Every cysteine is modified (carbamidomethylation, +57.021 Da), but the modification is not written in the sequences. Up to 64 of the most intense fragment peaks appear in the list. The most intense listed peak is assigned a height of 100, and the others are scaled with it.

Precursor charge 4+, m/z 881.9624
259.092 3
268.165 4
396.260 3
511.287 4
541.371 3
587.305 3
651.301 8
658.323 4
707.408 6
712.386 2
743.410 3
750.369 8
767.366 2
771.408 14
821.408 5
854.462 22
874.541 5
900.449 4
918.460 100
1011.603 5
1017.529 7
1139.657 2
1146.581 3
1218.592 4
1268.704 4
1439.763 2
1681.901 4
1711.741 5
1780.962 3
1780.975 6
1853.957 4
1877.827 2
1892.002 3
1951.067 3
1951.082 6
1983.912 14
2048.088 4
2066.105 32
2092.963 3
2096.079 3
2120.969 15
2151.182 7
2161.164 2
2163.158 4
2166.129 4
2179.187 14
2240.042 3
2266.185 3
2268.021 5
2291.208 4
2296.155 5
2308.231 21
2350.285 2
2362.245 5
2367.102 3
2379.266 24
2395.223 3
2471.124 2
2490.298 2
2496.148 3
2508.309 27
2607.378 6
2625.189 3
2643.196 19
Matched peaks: 651.301 y5, 750.369 y6 +V, 821.408 y7 +A, 918.460 y8 +P, 1017.529 y9 +V, 1146.581 y10 +E, 541.371 b5, 874.541 b8 +YAV, 1011.603 b9 +H, 1139.657 b10 +Q, 1268.704 b11 +E, 1439.763 b13 +GN, 1681.901 b15 +KN, 1780.975 b16 +V, 1951.082 b18 +GL, 2066.105 b19 +D, 2179.187 b20 +I, 2308.231 b21 +E, 2379.266 b22 +A, 2508.309 b23 +E, 2607.378 b24 +V, 587.305 y5-CH4SO, 854.462 y8-CH4SO, 900.449 y8-H2O, 2048.088 b19-H2O, 2161.164 b20-H2O, 2291.208 b21-NH3, 2362.245 b22-NH3, 2490.298 b23-H2O, 2151.182 a20, 268.165 int. VPA, 396.260 int. PAVK, 511.287 int. PAVKD, 658.323 int. PAVKDM(+15.99)
Putative peptide: VISKLYAVHQEGNKNVGLDIEAEVPAVKDM(+15.99)LE
Confidence: 99%
Modifications: oxidation on M30 | Theoretical neutral mass: 3523.8232 Da | Error: -0.8 ppm | Bonds covered: 18 of 31 | Protein's organism: Homo sapiens | Measured neutral mass: 3523.820 Da | Stretches of unproven order: V1-L5, Y6-V8, G12-N13, K14-N15, G17-L18, K28-E32

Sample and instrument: Sample from Homo sapiens. Experimental condition: strain: HEK 293T cells (expression host); material: purified recombinant Sgk3 protein; extract: GluC digest. Proteins were cut into peptides with Glu-C. Run on Q Exactive. Peaks come from MaxQuant's processed lists, in which most multiply charged fragments are given as 1+.